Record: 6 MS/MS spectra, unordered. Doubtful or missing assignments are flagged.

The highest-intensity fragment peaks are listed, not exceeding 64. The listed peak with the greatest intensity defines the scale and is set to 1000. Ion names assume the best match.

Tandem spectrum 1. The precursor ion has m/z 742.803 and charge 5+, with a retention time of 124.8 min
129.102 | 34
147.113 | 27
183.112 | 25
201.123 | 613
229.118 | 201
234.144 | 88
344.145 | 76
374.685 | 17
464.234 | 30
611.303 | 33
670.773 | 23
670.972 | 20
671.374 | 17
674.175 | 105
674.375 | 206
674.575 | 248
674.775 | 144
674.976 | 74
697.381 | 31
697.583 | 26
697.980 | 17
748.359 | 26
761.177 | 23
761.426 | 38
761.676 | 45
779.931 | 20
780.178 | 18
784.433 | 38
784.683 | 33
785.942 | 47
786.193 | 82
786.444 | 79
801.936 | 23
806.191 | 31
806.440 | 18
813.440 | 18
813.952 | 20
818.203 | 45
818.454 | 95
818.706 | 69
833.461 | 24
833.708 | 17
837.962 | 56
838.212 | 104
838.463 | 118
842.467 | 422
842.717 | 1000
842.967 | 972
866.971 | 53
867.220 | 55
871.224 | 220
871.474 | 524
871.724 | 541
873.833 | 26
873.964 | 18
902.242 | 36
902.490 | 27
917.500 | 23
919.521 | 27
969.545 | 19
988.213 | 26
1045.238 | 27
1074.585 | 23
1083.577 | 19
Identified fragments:
- y1 +K, 147.113
- y2 +S, 234.144
- y4 +TE, 464.234
- y5 +F, 611.303
- y6 +H, 748.359
- y6++, 374.685
- y29^5, 674.175
- b2 +DL, 229.118
- b3 +D, 344.145
- b24+++, 917.500
- b26+++ +LV, 988.213
- y1-H2O, 129.102
- y19-H2O++, 1083.577
- a2, 201.123
- y29^5 isotope, 674.375
- y29^5 2nd isotope, 674.575
- y29^5 3rd isotope, 674.775
Candidate: DLDPEVFQRLVITARSIAIMRPNNLVHFTESK
Probability correct: 0.90
Mods: none | Chemical formula: C165H269N47O48S | Cleavages seen: 8 of 31

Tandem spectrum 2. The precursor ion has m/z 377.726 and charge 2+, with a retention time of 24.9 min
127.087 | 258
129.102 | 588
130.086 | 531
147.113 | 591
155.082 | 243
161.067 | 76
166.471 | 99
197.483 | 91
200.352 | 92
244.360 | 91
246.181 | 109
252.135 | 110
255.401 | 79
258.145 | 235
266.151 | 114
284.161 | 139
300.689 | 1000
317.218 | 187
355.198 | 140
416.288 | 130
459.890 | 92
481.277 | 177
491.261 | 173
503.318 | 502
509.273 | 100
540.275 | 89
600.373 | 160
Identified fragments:
- y1 +K, 147.113
- y2 +V, 246.181
- y5 +GSI, 503.318
- y6 +P, 600.373
- y6++, 300.689
- b2 +GP, 155.082
- b3 +P, 252.135
- b6 +GSI, 509.273
- y1-H2O, 129.102
- y1-NH3, 130.086
- b6-H2O, 491.261
- a2, 127.087
- a6, 481.277
- internal-GSI, 258.145
- internal-PGSI, 355.198
Candidate: GPPGSIVK
Probability correct: 0.55

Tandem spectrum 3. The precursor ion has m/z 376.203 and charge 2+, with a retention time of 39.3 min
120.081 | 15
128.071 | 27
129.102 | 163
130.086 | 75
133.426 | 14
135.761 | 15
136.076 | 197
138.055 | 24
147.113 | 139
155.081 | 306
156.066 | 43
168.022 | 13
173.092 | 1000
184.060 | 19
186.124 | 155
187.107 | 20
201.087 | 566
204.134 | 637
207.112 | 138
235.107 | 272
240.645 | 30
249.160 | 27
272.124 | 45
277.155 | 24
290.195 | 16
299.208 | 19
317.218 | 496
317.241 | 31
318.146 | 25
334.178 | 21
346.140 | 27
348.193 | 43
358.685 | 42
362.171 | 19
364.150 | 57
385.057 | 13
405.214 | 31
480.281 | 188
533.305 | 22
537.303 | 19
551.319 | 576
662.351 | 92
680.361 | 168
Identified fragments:
- y1 +K, 147.113
- y3 +VA, 317.218
- y5 +YA, 551.319
- y6 +E, 680.361
- b2 +AE, 201.087
- b3 +Y, 364.150
- y1-H2O, 129.102
- y1-NH3, 130.086
- y3-H2O, 299.208
- y6-H2O, 662.351
- b3-H2O, 346.140
- a2, 173.092
- internal-YA-CO, 207.112
- internal-YA, 235.107
- internal-YAV, 334.178
- internal-YAVA, 405.214
- immonium Y, 136.076
Candidate: AEYAVAK
Probability correct: 0.75

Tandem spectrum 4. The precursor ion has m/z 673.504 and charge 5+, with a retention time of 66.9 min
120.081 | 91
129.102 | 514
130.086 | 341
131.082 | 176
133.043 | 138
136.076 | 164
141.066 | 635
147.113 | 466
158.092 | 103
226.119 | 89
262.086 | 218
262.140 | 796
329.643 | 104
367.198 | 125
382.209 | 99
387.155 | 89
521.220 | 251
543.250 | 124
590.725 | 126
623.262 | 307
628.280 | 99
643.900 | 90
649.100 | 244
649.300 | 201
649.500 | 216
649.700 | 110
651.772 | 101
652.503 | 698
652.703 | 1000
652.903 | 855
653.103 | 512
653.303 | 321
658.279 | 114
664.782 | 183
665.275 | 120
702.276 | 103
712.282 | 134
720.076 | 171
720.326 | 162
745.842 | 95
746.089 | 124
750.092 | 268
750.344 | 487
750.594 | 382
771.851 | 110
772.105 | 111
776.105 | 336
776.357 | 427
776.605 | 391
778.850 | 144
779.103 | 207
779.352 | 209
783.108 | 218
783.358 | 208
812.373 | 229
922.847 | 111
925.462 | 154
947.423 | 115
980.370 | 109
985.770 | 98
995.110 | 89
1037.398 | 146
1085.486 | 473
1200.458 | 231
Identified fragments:
- y1 +K, 147.113
- y2 +D, 262.140
- y5 +SGD, 521.220
- y6 +H, 658.279
- y6++, 329.643
- y7++ +D, 387.155
- y10++ +YDE, 590.725
- y12++ +DK, 712.282
- y15++ +C[+57.0215]NF, 922.847
- y17+++ +PY, 702.276
- y1-H2O, 129.102
- y1-NH3, 130.086
- immonium F, 120.081
- immonium C(cam), 133.043
- immonium Y, 136.076
Candidate: MQILVERFK[+114.0429]PYC[+57.0215]NFDKYDEDHSGDDK
Probability correct: 0.90
Mods: a diglycine remnant of ubiquitin on K9 and carbamidomethylation on C12 | Chemical formula: C146H215N39O49S2 | Cleavages seen: 9 of 25

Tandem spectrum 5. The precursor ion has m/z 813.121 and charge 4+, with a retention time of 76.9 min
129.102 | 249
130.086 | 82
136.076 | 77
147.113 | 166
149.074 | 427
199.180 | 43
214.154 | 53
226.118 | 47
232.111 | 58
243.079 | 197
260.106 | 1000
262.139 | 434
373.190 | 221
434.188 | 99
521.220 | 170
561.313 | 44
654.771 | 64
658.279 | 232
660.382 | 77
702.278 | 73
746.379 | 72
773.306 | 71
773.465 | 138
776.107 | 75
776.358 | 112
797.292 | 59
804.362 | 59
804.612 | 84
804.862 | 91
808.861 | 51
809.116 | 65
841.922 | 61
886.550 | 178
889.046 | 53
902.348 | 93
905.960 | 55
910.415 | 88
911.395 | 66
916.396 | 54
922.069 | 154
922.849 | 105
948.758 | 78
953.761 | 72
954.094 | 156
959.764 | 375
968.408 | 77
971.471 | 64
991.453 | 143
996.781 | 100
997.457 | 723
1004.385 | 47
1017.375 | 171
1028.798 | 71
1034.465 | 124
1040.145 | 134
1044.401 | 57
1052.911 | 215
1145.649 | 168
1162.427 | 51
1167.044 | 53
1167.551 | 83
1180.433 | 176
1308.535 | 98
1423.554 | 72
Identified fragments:
- y1 +K, 147.113
- y2 +D, 262.139
- y4 +GD, 434.188
- y5 +S, 521.220
- y6 +H, 658.279
- y7 +D, 773.306
- y8 +E, 902.348
- y9 +D, 1017.375
- y10 +Y, 1180.433
- y11 +K, 1308.535
- y11++, 654.771
- y12 +D, 1423.554
- y15++ +C[+57.0215]NF, 922.849
- y16++ +Y, 1004.385
- y17++ +P, 1052.911
- y17+++, 702.278
- y21+++, 889.046
- y22+++ +V, 922.069
- y23+++ +L, 959.764
- y24+++ +I, 997.457
- y25+++ +Q, 1040.145
- b2 +MQ, 260.106
- b3 +I, 373.190
- b9, 1145.649
- b15++, 971.471
- b21+++, 910.415
- b24+++ +SGD, 996.781
- y1-H2O, 129.102
- y1-NH3, 130.086
- y10-H2O, 1162.427
- y17-NH3++, 1044.401
- b2-NH3, 243.079
- a2, 232.111
- p-NH3++++, 808.861
- internal-ERFK, 561.313
- internal-PYC[+57.0215]NFD, 797.292
- immonium Y, 136.076
- p-NH3++++ isotope, 809.116
Candidate: MQILVERFKPYC[+57.0215]NFDKYDEDHSGDDK
Probability correct: 0.99
Mods: carbamidomethylation on C12 | Chemical formula: C142H209N37O47S2 | Cleavages seen: 19 of 25

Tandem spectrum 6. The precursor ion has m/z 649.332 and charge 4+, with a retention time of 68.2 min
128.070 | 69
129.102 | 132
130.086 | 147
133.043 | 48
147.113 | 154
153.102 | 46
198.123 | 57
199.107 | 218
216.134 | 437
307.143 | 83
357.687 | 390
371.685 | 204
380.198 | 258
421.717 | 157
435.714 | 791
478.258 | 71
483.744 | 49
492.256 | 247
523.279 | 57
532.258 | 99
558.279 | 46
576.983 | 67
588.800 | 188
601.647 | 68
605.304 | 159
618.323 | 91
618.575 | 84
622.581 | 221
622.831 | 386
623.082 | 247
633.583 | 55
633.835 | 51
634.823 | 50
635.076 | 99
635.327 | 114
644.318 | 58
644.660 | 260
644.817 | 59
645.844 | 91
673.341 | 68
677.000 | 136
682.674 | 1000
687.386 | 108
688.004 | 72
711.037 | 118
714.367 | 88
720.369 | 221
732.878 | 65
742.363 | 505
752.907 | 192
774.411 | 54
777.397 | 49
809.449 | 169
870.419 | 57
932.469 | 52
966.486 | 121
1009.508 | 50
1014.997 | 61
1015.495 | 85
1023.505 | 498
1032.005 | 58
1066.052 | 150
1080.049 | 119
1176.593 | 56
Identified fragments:
- y1 +K, 147.113
- y2 +C[+57.0215], 307.143
- y15+++, 618.323
- b5, 605.304
- b6 +H, 742.363
- b6++, 371.685
- b7 +Q, 870.419
- b7++, 435.714
- b8++ +L, 492.256
- b17+++, 688.004
- y1-H2O, 129.102
- y1-NH3, 130.086
- b8-NH3, 966.486
- b8-NH3++, 483.744
- a6, 714.367
- immonium C(cam), 133.043
Candidate: ADRVYHQLM[+15.9949]GHRPQLENLLC[+57.0215]K
Probability correct: 0.90
Mods: oxidation on M9 and carbamidomethylation on C20 | Chemical formula: C111H180N36O32S2 | Cleavages seen: 7 of 20

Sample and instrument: Proteins were subjected to digestion with trypsin. These are HCD spectra acquired on Orbitrap Exploris 480.